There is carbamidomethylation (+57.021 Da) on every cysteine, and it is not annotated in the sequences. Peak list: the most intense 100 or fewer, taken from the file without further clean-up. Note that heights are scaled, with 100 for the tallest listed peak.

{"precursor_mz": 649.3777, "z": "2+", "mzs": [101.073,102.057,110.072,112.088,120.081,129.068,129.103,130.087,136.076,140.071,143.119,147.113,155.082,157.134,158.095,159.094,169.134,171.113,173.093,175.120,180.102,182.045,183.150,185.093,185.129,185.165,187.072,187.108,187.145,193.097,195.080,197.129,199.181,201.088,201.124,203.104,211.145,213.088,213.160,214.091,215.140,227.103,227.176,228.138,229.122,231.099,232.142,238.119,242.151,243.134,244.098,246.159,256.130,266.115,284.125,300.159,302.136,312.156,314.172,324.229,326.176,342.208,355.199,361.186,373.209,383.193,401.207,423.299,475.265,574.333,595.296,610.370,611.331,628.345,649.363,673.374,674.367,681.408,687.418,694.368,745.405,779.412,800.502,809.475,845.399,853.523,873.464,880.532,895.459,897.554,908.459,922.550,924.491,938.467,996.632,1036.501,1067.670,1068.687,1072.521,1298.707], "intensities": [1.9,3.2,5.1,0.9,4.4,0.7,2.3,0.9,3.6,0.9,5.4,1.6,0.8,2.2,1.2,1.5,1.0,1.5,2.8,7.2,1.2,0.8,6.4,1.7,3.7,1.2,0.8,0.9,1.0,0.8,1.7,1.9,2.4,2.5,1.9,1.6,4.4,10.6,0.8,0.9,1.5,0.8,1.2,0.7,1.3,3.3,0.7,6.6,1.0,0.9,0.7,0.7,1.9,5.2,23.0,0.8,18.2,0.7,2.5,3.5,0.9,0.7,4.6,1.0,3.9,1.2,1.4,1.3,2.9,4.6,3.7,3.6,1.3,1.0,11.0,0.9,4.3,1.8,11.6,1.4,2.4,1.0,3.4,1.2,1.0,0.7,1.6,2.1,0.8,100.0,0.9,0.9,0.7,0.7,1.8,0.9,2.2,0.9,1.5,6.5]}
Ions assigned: y1 at 175.120; y2 at 246.159; y4 at 475.265; y5 at 574.333; y6 at 687.418; y7 at 800.502; y8 at 897.554; y9 at 996.632; y10 at 1067.670; b2 at 231.099; b3 at 302.136; b4 at 401.207; y1-NH3 at 158.095; y8-NH3 at 880.532; b2-H2O at 213.088; b3-H2O at 284.125; b4-H2O at 383.193; a1 at 102.057; a2 at 203.104; a4 at 373.209; internal AV-CO at 143.119; internal TA-H2O at 155.082; internal VP-CO at 169.134; internal AV at 171.113; internal TA at 173.093; internal PI-CO at 183.150; internal LV-CO at 185.165; internal VP at 197.129; internal IL-CO at 199.181; internal PI at 211.145; internal LV at 213.160; internal IL at 227.176; internal PIL at 324.229; internal VPIL at 423.299; imm Q at 101.073; imm R-NH3 at 112.088; b2-H2O iso1 at 214.091
Ranked matches:
- ETAVPILVQTAR: 99%
Molecular formula: C57H100N16O18
Theoretical neutral mass: 1296.7402 Da
Explained intensity: 66%
Backbone bonds with an ion: 9 of 11
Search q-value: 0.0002
Source protein: Alpha,alpha-trehalose phosphorylase (treP1, A0ABY3Z342)
Protein's organism: Streptomyces rimosus
Order not fixed by the main ion series: E1-T2, Q9-T10

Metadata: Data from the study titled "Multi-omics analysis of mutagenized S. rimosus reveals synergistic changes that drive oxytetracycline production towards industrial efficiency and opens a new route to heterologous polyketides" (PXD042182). Source organism: Streptomyces rimosus subsp. rimosus. Recorded for this sample: material: cells. Protease for the digest: trypsin. Recorded on Q Exactive HF. The peak lists were processed by MaxQuant, which moves fragments of known charge to their 1+ m/z.